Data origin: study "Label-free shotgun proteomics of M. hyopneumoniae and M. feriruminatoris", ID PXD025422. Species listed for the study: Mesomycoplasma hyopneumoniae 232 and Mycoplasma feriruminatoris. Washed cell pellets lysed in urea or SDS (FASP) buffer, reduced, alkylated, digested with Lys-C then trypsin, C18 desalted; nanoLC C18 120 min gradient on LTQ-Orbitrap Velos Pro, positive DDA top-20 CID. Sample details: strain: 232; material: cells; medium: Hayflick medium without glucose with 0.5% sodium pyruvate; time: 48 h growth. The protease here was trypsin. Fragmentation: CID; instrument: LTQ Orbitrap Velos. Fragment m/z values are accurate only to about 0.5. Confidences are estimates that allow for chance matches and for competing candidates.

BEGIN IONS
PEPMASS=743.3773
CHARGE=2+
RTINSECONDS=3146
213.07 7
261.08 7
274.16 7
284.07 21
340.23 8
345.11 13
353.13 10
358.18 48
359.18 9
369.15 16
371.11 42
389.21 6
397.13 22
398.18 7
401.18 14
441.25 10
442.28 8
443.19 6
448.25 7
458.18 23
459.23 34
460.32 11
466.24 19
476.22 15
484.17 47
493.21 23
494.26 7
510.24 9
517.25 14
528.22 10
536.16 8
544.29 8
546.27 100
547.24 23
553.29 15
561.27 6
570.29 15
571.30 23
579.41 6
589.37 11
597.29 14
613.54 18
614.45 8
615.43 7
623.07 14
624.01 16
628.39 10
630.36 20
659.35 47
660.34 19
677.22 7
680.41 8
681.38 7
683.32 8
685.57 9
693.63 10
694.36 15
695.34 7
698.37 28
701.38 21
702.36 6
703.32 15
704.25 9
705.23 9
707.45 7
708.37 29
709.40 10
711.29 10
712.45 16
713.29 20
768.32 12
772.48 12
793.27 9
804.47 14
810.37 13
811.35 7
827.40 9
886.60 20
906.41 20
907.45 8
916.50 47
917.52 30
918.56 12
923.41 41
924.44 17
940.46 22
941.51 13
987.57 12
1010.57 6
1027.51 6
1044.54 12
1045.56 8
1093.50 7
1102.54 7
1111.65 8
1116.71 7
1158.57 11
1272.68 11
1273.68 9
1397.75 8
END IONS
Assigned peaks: 261.08 [y2], 358.18 [y3], 459.23 [y4], 546.27 [y5], 659.35 [y6], 916.50 [y8], 1044.54 [y9], 1158.57 [y10], 1272.68 [y11], 570.29 [b5], 827.40 [b7], 940.46 [b8], 340.23 [y3-H2O], 441.25 [y4-H2O], 528.22 [y5-H2O], 553.29 [b5-NH3], 810.37 [b7-NH3], 923.41 [b8-NH3], 1010.57 [b9-NH3], 359.18 [y3 M+1], 460.32 [y4 M+1], 547.24 [y5 M+1], 660.34 [y6 M+1], 811.35 [b7-NH3 M+1], 917.52 [y8 M+1], 924.44 [b8-NH3 M+1], 941.51 [b8 M+1], 1045.56 [y9 M+1], 1273.68 [y11 M+1]
Interpretation: VNNNQWAISTPNK
Posterior probability: 99%
Alternative assignments: -
Theoretical neutral mass: 1484.7372 Da
Explained intensity: 40%
Backbone bonds with an ion: 9 of 12
Protein's organism: Mesomycoplasma hyopneumoniae
Observed mass: 1484.740 Da
Order not fixed by the main ion series: V1-N2, W6-A7, N12-K13